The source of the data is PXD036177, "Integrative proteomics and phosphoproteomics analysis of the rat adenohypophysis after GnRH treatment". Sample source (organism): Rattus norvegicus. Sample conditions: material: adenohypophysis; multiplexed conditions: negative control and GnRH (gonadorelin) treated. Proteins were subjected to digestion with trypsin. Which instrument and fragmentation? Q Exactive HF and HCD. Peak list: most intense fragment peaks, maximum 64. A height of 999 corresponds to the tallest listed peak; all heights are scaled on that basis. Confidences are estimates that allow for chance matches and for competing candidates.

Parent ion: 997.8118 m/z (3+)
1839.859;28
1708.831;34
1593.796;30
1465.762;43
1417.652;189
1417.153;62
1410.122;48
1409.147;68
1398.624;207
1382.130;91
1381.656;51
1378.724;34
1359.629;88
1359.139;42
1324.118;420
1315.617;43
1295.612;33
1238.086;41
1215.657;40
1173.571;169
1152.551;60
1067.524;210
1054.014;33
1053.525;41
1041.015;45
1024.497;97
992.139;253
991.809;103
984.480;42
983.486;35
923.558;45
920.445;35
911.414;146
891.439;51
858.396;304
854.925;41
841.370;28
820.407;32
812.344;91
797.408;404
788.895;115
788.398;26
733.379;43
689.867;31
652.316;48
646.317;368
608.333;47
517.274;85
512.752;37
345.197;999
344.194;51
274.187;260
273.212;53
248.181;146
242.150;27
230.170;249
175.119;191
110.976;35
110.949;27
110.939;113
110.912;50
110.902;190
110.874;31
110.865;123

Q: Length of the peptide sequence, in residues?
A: Its length is 21 residues.

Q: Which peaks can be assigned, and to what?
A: {"y1": 175.12, "y2": 274.19, "y4": 517.27, "y5": 646.32, "y7": 858.40, "y8": 1215.66, "y8^2+": 608.33, "y9": 1378.72, "y9^2+": 689.87, "y10": 1465.76, "y10^2+": 733.38, "y11": 1593.80, "y11^2+": 797.41, "y12": 1708.83, "y12^2+": 854.93, "y13": 1839.86, "y13^2+": 920.45, "y14^2+": 984.48, "y15^2+": 1041.02, "y19^2+": 1295.61, "y20^2+": 1324.12, "b1": 345.20, "b4": 652.32, "b5": 812.34, "b6": 911.41, "b7": 1024.50, "b8": 1152.55, "b10": 1398.62, "b14^2+": 1067.52, "b16^2+": 1173.57, "b17^2+": 1238.09, "b19^2+": 1359.63, "b20^2+": 1409.15, "y7-NH3": 841.37, "y11-H2O^2+": 788.40, "y11-NH3^2+": 788.90, "y20-NH3^2+": 1315.62, "parent-H2O^3+": 991.81, "parent-NH3^3+": 992.14, "internal LQ": 242.15, "intact tag": 230.17}

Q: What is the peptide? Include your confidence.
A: [TMT6plex]-N[Deamidated]GSYC[Carbamidomethyl]VLQMDQSYK[TMT6plex]PDENEVR
Confidence: secure